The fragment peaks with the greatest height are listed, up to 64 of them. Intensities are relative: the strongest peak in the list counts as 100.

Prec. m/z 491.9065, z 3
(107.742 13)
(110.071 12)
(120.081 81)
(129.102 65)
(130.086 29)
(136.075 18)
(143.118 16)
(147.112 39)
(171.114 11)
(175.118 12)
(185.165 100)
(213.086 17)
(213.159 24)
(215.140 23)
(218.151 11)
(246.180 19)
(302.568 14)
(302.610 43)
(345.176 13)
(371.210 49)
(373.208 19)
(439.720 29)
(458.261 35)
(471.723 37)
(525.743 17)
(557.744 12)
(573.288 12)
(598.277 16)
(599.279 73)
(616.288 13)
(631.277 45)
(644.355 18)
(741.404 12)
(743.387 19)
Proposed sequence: LVFGDYREEM[+15.9949]AK (0.90)
Modifications: oxidation on M10
Molecular formula: C65H100N16O21S
Theoretical neutral mass: 1472.6970 Da
Intensity explained: 60%
Bonds covered: 5 of 11
Residues whose order the peaks leave open: L1-V2, G4-D5, Y6-M10
Fragment assignments:
mz,ion
185.165,a2
120.081,F immonium
599.279,y10-CH4SO++
129.102,y1-H2O
631.277,y10++
147.112,y1
471.723,y7++
439.720,y7-CH4SO++
130.086,y1-NH3
213.159,b2
136.075,Y immonium
525.743,y9-CH4SO++
557.744,y9++
218.151,y2
Likely also present: KTDPSSLGIDPDVK, charge 3, m/z 491.26; its peaks: y2 246.180, b3 345.176, y4 458.261, y5 573.288, b6 616.288, y7 743.387

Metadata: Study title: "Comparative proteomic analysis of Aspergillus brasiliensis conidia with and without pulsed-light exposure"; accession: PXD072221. The sample was obtained from Aspergillus brasiliensis CBS 101740. The sample: strain: CBS 101740; material: conidia; treatment: untreated control; dose: 0 J/cm2. Enzymatic digestion was performed using trypsin. The peptides were measured on Q Exactive HF.